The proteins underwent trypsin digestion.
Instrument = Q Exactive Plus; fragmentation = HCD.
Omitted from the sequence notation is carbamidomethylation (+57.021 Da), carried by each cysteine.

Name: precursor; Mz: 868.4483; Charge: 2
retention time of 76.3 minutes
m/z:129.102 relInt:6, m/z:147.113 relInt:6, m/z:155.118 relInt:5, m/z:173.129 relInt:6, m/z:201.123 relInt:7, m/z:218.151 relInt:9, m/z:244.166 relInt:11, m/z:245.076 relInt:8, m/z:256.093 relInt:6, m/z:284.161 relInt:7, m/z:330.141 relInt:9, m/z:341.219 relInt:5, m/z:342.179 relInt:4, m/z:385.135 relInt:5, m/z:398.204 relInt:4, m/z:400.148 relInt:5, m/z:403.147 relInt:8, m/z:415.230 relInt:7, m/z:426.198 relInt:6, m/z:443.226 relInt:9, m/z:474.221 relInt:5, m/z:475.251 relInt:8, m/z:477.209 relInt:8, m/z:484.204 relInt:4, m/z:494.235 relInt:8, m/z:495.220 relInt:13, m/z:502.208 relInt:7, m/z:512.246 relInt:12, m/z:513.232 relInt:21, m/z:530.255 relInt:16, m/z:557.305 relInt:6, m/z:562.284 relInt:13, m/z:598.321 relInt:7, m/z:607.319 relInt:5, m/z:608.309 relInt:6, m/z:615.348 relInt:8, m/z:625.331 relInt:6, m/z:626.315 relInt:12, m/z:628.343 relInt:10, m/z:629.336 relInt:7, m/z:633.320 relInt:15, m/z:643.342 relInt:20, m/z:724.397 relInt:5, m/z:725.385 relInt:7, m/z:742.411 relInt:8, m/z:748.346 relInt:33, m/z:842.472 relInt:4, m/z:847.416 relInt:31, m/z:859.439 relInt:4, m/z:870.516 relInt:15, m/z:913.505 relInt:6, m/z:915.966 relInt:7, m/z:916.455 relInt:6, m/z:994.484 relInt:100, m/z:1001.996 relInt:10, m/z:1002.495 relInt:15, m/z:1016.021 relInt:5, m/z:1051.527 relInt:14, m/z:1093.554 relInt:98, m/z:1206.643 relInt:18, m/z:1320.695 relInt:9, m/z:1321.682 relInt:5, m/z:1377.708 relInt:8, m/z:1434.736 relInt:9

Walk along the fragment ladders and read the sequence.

Converting the precursor at m/z 868.4483 (2+) to neutral mass gives 1734.882 Da.

y series, read from the C-terminus, beginning at water plus a proton (19.018):
y1 147.113: +128.095 = K
y2 218.151: +71.038 = A
y? 475.251: +257.100 = possibly A + W, or C(+57.02) + P, or E + Q (order not shown)
y? 562.284: +87.033 = S
y? 633.320: +71.036 = A
y? 748.346: +115.026 = D
y? 847.416: +99.070 = V
y? 994.484: +147.068 = F
y? 1093.554: +99.070 = V
y? 1206.643: +113.089 = L/I
y? 1320.695: +114.052 = N
y? 1377.708: +57.013 = G
y? 1434.736: +57.028 = G
From the end of the y ladder to the whole peptide (MH+): 301.15 = unidentified residues

The b ions, taken from the N-terminus, build up from a proton (1.007):
b2 201.123: +200.116 = possibly L/I + S, or T + V (order not shown)
b? 530.255: +329.132 = unidentified residues
b? 643.342: +113.087 = L/I
b? 742.411: +99.069 = V

Joining the ladders at b 201.123 and y 1434.736: 101.04 = T

So far the sequence reads <200.116>TGGNLVFVDAS<257.100>AK, with masses in place of the unread parts. L stands for leucine or isoleucine, which have the same mass.

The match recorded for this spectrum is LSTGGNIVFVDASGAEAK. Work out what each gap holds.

Gap 200.116 -> LS (200.116)
Gap 257.100 -> GAE (257.101)
Total: 1734.879 Da calculated, 1734.882 Da from the precursor.

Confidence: 0.99
Matched peaks:
  147.113 y1
  218.151 y2
  475.251 y5
  562.284 y6
  633.320 y7
  748.346 y8
  847.416 y9
  994.484 y10
  1093.554 y11
  1206.643 y12
  1320.695 y13
  1377.708 y14
  1434.736 y15
  201.123 b2
  530.255 b6
  643.342 b7
  742.411 b8
  129.102 y1-H2O
  284.161 b3-H2O
  398.204 b5-H2O
  512.246 b6-H2O
  513.232 b6-NH3
  625.331 b7-H2O
  626.315 b7-NH3
  724.397 b8-H2O
  725.385 b8-NH3
  173.129 a2
  615.348 a7
  859.439 precursor-H2O++
  330.141 internal-TGGN
  342.179 internal-GGNI